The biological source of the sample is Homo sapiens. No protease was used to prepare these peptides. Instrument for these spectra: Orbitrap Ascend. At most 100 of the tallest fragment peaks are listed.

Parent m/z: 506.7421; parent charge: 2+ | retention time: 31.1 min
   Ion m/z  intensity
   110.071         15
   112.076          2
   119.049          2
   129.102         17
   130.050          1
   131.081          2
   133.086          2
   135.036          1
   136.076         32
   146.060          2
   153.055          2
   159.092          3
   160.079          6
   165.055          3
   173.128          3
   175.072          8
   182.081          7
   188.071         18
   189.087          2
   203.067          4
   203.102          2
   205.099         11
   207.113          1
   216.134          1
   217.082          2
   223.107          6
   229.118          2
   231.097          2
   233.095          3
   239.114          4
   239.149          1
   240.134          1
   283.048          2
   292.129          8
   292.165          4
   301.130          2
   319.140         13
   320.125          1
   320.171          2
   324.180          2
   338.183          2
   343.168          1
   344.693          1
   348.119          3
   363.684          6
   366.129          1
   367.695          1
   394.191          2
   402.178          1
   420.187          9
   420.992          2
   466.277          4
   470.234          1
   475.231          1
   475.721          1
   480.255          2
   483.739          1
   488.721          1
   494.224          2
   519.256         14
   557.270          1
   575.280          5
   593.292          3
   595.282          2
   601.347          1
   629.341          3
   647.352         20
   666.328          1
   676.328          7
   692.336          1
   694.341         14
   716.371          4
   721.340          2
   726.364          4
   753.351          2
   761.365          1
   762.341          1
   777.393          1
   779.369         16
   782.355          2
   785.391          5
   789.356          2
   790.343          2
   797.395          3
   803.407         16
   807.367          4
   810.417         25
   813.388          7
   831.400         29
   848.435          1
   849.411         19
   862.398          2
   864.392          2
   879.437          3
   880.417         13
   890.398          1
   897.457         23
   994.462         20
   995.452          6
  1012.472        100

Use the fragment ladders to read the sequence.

The precursor at m/z 506.7421 with charge 2+ has a neutral mass of 1011.470 Da.

y series, read from the C-terminus, starting from water plus a proton (19.018):
y1 182.081: +163.063 = Y
y2 319.140: +137.059 = H
y3 420.187: +101.047 = T
y4 519.256: +99.069 = V
y5 647.352: +128.096 = K
y6 810.417: +163.065 = Y
Last y -> MH+ (whole peptide): 202.06 = a gap consistent with A + M, or C + V, or D + S

The b series goes from the N-terminus, and its starting value is a proton (1.007):
b2 203.067: +202.060 = a gap consistent with A + M, or C + V, or D + S
b3 366.129: +163.062 = Y
b4 494.224: +128.095 = K
b5 593.292: +99.068 = V
b6 694.341: +101.049 = T
b7 831.400: +137.059 = H
Gap from the last b ion to MH+ - H2O: 163.07 = Y

Sequence with mass gaps: {202.060}YKVTHY.

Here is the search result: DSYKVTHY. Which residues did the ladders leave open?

Gap 202.060 -> DS (202.059)
Calculated mass 1011.466 Da; observed 1011.470 Da.

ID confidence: very strong
Peak labels:
1012.472: prec
136.076: Imm-Y
831.400: b7
810.417: y6
647.352: y5
803.407: a7
110.071: Imm-H
519.256: y4
694.341: b6
319.140: y2
880.417: y7-NH3
420.187: y3
175.072: a2
813.388: b7-H2O
182.081: y1
676.328: b6-H2O
575.280: b5-H2O
466.277: KVTH internal
239.114: TH internal
292.165: YK internal
203.067: b2
348.119: b3-H2O
593.292: b5
629.341: y5-H2O
879.437: y7-H2O
338.183: VTH internal
301.130: y2-H2O
320.171: VTH-H2O internal
494.224: b4
324.180: y5²⁺
402.178: y3-H2O
366.129: b3